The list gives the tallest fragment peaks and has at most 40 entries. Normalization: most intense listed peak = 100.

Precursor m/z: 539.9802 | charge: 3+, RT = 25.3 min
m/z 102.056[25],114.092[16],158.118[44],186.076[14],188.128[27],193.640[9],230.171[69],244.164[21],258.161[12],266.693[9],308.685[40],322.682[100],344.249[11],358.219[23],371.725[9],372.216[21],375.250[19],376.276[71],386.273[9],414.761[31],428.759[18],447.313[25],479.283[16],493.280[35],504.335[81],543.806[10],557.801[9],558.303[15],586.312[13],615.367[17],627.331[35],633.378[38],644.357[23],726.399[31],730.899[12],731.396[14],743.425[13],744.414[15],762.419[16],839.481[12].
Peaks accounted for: y1 +K(+229.16) 376.276, y2 +A 447.313, y3 +G 504.335, y4 +E 633.378, y5 +E 762.419, b1 +(+229.16)-R 386.273, b1^2+ 193.640, b2^2+ +E 258.161, b3 +E 644.357, b3^2+ 322.682, b4 +V 743.425, b4^2+ 372.216, b5^2+ +L 428.759, b6^2+ +E 493.280, b7^2+ +E 557.801, b8^2+ +G 586.312, y4-H2O 615.367, y5-H2O 744.414, b3-NH3 627.331, b4-NH3 726.399, b5-NH3 839.481, immonium E 102.056, intact tag 230.171
Top candidate: (+229.16)-REEVLEEGAK(+229.16)
Estimated confidence: 99%
Molecular formula: C64[13C]8H122N16[15N]2O23; Error: +3.0 ppm; Cleavages seen: 9 of 9; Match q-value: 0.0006; Protein's organism: Mus musculus; Precursor neutral mass: 1616.919 Da; Order not fixed by the main ion series: none

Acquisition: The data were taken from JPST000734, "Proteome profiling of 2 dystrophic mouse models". The sample was obtained from Mus musculus. Experimental condition: strain: C57BL/6 background; material: tibialis anterior muscle; health: mixed: healthy and Duchenne muscular dystrophy models; time: 16 weeks of age; multiplexed genotypes: wild type, mdx, mdx52 (3 mice each); fraction: IEF fraction 48. The protein sample was treated with trypsin for digestion. These are HCD spectra acquired on Q Exactive.